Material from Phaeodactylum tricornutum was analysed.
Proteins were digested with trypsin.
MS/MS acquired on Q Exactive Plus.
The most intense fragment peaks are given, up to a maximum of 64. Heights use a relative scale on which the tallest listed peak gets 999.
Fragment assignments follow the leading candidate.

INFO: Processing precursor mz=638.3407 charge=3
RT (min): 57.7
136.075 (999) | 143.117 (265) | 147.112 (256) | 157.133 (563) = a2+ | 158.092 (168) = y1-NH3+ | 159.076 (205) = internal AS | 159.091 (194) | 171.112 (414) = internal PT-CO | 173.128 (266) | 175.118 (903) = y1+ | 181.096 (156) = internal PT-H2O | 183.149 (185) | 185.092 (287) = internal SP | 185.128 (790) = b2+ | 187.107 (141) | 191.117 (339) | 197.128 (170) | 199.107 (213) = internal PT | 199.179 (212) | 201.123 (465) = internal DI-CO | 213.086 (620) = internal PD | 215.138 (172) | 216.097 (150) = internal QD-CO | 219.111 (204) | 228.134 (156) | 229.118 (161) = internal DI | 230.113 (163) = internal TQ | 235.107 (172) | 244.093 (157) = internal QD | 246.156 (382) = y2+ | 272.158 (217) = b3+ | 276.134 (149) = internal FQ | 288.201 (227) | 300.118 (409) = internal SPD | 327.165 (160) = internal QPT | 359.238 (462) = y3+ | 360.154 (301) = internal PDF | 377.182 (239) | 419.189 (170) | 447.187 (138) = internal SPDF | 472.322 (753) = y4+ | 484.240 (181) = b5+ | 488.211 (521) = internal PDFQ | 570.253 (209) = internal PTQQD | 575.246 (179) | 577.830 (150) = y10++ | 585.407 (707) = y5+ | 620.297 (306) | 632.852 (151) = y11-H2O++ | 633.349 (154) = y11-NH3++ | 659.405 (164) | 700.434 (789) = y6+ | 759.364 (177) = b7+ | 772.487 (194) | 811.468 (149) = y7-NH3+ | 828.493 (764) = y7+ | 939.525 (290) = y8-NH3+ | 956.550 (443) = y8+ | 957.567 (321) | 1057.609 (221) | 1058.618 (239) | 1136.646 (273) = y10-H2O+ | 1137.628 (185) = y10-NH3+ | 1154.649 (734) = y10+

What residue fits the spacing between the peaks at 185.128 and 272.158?
Measured gap 87.030 versus residue mass 87.032: a match to serine (S).

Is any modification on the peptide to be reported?
No, none to report.

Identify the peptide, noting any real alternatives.
1. IASPDFQPTQQDILLAR (99%)

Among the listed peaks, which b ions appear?
b2, b3, b5 and b7.